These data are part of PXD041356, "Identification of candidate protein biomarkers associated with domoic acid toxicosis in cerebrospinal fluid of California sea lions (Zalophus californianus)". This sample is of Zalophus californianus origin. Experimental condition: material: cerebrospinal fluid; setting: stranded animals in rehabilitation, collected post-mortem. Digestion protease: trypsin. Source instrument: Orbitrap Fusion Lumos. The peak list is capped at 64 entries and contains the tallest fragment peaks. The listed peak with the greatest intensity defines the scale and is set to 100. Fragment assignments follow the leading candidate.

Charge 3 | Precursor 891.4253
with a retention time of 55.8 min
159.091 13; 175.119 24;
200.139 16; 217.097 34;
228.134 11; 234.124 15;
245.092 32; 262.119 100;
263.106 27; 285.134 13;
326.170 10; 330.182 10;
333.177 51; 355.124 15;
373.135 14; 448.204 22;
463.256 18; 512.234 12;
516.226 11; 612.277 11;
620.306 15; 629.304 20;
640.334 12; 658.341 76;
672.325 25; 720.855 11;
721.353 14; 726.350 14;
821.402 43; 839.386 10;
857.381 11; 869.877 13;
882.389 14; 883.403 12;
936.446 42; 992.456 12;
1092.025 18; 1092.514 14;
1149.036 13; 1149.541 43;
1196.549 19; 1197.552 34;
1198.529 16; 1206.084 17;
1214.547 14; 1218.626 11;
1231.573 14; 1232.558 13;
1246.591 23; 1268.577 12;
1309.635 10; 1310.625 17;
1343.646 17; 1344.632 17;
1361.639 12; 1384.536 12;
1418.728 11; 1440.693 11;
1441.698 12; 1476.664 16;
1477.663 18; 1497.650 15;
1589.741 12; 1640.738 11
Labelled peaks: 200.139: internal-NI-CO; 228.134: internal-NI; 234.124: a(2); 245.092: b(2)-NH3; 262.119: b(2); 326.170: internal-PLD; 333.177: y(3); 448.204: y(4); 512.234: internal-PLDGE; 516.226: b(9)-NH3++; 620.306: internal-PPPNVD; 640.334: y(6)-H2O; 658.341: y(6); 672.325: y(12)++; 720.855: y(13)++; 721.353: y(13)++ isotope; 821.402: y(7); 1092.025: y(20)++; 1149.541: y(10); 1197.552: y(22)-NH3++; 1206.084: y(22)++; 1214.547: b(11)-H2O; 1232.558: b(11); 1246.591: y(11); 1343.646: y(12); 1440.693: y(13); 1441.698: y(13) isotope
Interpretation: FNIDGN(deam)TERPSPPPNVDYPLDGEK (confidence 0.65) or FNIDGNTERPSPPPNVDYPLDGEK isolated at M+1 (confidence 0.10)
Measured neutral mass: 2671.254 Da